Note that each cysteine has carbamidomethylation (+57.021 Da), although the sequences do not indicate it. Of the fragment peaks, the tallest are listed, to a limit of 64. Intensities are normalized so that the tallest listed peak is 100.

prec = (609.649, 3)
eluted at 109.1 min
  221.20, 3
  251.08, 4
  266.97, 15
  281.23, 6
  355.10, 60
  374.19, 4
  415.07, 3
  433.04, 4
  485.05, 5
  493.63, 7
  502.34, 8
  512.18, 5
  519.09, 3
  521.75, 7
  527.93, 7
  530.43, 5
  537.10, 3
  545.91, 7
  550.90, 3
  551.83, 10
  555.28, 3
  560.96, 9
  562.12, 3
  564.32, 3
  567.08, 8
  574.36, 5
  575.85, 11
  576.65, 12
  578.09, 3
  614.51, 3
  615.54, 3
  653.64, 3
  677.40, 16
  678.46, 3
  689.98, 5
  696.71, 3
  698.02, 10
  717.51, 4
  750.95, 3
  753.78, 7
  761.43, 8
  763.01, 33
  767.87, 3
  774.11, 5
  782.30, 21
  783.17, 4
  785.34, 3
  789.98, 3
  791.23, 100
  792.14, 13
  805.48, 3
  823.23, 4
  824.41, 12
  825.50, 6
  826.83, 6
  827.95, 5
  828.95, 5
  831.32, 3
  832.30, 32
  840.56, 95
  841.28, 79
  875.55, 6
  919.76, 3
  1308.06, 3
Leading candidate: N(deam)GSIKLFNKFPFEGVE
Match probability: 0.95
Mods: deamidation on N1 | Formula: C86H127N19O25 | Calculated monoisotopic mass: 1825.9251 Da | Cleavages seen: 8 of 15 | Taxon: Schizosaccharomyces pombe
Assignments: b14++ = 791.23 | b15++ = 840.56 | b4-H2O = 355.10 | b14-H2O++ or b14-NH3++ = 782.30 | y6 = 677.40 | y7 = 824.41 | b10++ = 575.85 | b12++ = 698.02 | b15+++ = 560.96 | b7 = 761.43 | b9++ = 502.34 | b8 = 875.55 | y7 isotope = 825.50 | y6 isotope = 678.46 | b6 = 614.51

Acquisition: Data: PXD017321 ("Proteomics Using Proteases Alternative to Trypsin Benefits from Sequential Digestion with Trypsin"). Organism(s): Schizosaccharomyces pombe OY26. The sample: strain: oy26; material: whole cell lysate; extract: in-gel digest with GluC. Digestion was done with Glu-C. How were the spectra acquired? On LTQ Orbitrap Elite, using CID. Fragment tolerance: 0.5 m/z.